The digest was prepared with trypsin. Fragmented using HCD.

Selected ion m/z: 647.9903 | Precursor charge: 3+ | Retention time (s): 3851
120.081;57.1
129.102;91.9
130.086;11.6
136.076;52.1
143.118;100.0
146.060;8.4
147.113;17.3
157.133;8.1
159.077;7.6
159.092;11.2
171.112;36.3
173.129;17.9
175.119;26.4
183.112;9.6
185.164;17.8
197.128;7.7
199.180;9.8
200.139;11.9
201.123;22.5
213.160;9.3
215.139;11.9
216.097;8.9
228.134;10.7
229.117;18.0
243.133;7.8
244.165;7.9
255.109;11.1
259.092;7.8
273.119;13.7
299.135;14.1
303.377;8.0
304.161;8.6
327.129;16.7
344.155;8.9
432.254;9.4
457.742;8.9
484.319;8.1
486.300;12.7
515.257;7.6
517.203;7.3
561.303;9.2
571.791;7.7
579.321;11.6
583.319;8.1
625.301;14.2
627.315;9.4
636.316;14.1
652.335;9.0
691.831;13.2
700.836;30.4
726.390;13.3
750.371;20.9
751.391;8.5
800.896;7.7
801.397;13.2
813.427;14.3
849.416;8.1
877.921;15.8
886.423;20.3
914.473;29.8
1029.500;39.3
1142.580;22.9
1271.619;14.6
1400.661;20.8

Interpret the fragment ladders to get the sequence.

The precursor is at m/z 647.9903, its charge is 3+, and its neutral mass is 1940.949 Da.

With water plus a proton (19.018) as the starting point, the y ladder from the C-terminus reads:
y1 175.119: +156.101 = R
y2 304.161: +129.042 = E
y3 432.254: +128.093 = K
y4 579.321: +147.067 = F
y5 726.390: +147.069 = F
y6 813.427: +87.037 = S
y7 914.473: +101.046 = T
y8 1029.500: +115.027 = D
y9 1142.580: +113.080 = L/I
y10 1271.619: +129.039 = E
y11 1400.661: +129.042 = E
From the last y ion up to MH+: 541.30 = a gap, left open

b series, N-terminal end first, starting from the mass of a proton (1.007):
b2 171.112: +170.105 = possibly A + V, or G + L/I
b3 228.134: +57.022 = G

Joining the ladders at b 228.134 and y 1400.661: 314.17 = possibly K + W

Reading, N- to C-terminus: <170.105>G<314.17>EELDTSFFKER (unresolved stretches are given as masses). Read L as L or I.

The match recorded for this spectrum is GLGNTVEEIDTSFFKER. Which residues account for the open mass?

170.105: GL, 170.106 by calculation
314.17: NTV, 314.159 by calculation
Its calculated mass is 1940.948 Da, and the precursor gives 1940.949.

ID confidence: confident
Fragment matches: imm(F) = 120.081, a2 = 143.118, b2 = 171.112, internal-TV-CO = 173.129, y1 = 175.119, internal-TV-H2O = 183.112, a3 = 200.139, internal-TV = 201.123, internal-EI-CO = 215.139, internal-NT = 216.097, b3 = 228.134, internal-VE = 229.117, internal-EI = 243.133, internal-GNT-H2O = 255.109, internal-EE = 259.092, internal-GNT = 273.119, y2 = 304.161, y3 = 432.254, y7(2+) = 457.742, y8(2+) = 515.257, y9(2+) = 571.791, y4 = 579.321, y10-H2O(2+) = 627.315, y10(2+) = 636.316, y11-H2O(2+) = 691.831, y11(2+) = 700.836, y5 = 726.390, y12(2+) = 750.371, y13(2+) = 800.896, y13(2+) 13C = 801.397, y6 = 813.427, y15-NH3(2+) = 877.921, y15(2+) = 886.423, y7 = 914.473, y8 = 1029.500, y9 = 1142.580, y10 = 1271.619, y11 = 1400.661